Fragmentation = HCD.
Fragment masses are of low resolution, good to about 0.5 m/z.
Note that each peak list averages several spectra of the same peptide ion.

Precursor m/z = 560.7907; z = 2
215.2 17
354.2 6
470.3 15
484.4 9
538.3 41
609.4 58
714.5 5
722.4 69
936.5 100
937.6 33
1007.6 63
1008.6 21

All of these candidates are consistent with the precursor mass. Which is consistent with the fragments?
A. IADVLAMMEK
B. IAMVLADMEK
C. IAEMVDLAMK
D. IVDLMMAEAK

Best fit: A

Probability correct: 0.99
Peak identities:
m/z 484.4: a5+
m/z 538.3: y4+
m/z 609.4: y5+
m/z 714.5: b7+
m/z 722.4: y6+
m/z 936.5: y8+
m/z 937.6: y8+ isotope
m/z 1007.6: y9+
m/z 1008.6: y9+ isotope